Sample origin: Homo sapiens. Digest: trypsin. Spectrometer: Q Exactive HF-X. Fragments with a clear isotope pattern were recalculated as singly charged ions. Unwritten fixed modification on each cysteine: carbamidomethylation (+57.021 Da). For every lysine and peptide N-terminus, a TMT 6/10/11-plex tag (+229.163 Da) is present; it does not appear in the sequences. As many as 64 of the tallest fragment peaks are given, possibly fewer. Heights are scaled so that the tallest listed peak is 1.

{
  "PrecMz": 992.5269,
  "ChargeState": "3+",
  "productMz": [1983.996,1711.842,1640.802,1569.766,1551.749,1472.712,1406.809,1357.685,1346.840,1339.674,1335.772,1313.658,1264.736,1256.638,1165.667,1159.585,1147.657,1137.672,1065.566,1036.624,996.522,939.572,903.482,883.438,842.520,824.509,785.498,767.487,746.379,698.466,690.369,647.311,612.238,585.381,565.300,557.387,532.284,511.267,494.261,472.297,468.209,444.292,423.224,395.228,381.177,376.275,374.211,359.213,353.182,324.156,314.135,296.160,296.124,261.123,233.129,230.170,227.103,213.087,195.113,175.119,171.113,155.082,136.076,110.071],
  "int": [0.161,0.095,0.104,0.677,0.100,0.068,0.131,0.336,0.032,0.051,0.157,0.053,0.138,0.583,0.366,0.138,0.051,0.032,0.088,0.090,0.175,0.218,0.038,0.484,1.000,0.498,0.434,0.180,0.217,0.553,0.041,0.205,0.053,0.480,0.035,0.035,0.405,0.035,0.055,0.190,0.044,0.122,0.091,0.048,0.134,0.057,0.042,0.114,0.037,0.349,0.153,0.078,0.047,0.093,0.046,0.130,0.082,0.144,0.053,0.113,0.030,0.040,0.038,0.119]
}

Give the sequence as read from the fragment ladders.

Precursor (3+) at m/z 992.5269: neutral mass 2974.559 Da.

y ions read from the C-terminal end; the starting point is water plus a proton (19.018):
y1 175.119: +156.101 = R
y3 374.211: +199.092 = a gap that could be A + Q
y5 532.284: +158.073 = a gap that could be A + S, or G + T
y6 647.311: +115.027 = D
y7 746.379: +99.068 = V
y8 883.438: +137.059 = H
y9 996.522: +113.084 = L/I
y10 1159.585: +163.063 = Y
y11 1256.638: +97.053 = P
y12 1357.685: +101.047 = T
y13 1472.712: +115.027 = D
y14 1569.766: +97.054 = P
y15 1640.802: +71.036 = A
y16 1711.842: +71.040 = A
Spacing between the final y ion and MH+: 1263.72 = a gap that this step does not resolve

Beginning at a proton (1.007), read the b ions from the N-terminus:
b1 359.213: +358.206 = E with the terminal +229.16
b2 472.297: +113.084 = L/I
b3 585.381: +113.084 = L/I
b4 698.466: +113.085 = L/I
b5 785.498: +87.032 = S
b6 842.520: +57.022 = G
b7 939.572: +97.052 = P
b8 1036.624: +97.052 = P
b9 1165.667: +129.043 = E
b10 1264.736: +99.069 = V
b11 1335.772: +71.036 = A
b12 1406.809: +71.037 = A

Sequence with mass gaps: ELLLSGPPEVAAPDTPYLHVD[158.073 Da][199.092 Da]R. L stands for leucine or isoleucine, which have the same mass.

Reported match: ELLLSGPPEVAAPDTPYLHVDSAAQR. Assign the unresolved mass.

- SA: calculated 158.069, observed 158.073
- AQ: calculated 199.096, observed 199.092
The whole peptide comes to 2974.560 Da, against 2974.559 measured.

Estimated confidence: 0.99
What each peak is:
b6	842.520
y14	1569.766
y11	1256.638
b4	698.466
b6-H2O	824.509
y8	883.438
b3	585.381
b5	785.498
y5	532.284
b9	1165.667
y6²⁺	324.156
y12	1357.685
b7	939.572
y7	746.379
y6	647.311
b2	472.297
b5-H2O	767.487
y9	996.522
b11	1335.772
int. PDT	314.135
int. PD	213.087
b10	1264.736
y10	1159.585
int. GPPE	381.177
b12	1406.809
intact tag	230.170
imm(H)	110.071
b1	359.213
y1	175.119
y15	1640.802
y14-H2O	1551.749
y16	1711.842
int. PY	261.123
int. PPEV	423.224
b8	1036.624
int. PE	227.103
y13	1472.712
int. PPEVA	494.261
int. PP	195.113
y12-H2O	1339.674
b9-H2O	1147.657
int. PDT-H2O	296.124
int. PY-CO	233.129
y3	374.211
int. GP	155.082
imm(Y)	136.076
int. PPEVAA	565.300
a3	557.387
int. PYLH	511.267
a9	1137.672
int. VA	171.113